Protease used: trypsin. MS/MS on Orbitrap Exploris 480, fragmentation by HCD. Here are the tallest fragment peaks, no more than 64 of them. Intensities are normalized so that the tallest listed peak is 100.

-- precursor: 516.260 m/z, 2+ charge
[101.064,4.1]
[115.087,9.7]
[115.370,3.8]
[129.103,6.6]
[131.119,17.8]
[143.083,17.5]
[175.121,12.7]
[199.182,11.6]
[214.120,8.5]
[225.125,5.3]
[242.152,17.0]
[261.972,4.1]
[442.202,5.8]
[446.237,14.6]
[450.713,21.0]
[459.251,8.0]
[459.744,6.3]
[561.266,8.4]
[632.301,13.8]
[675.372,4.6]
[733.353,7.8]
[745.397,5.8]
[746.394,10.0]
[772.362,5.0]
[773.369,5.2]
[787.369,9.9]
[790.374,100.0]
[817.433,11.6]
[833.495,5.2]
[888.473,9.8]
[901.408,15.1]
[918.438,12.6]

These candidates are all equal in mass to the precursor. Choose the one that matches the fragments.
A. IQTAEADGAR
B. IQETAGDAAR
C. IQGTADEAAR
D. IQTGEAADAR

C fits best. The b and y ions that match come to 4 for A, 4 for B, 8 for C and 5 for D.

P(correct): 99%
Matched peaks: y1+ (175.121), y4+ (446.237), y5+ (561.266), y6+ (632.301), y7+ (733.353), y8+ (790.374), y9+ (918.438), b2+ (242.152), y8-H2O+ (772.362), y9-NH3+ (901.408), y9-H2O++ (450.713), b2-NH3+ (225.125), int AA-CO (115.087), int AA (143.083)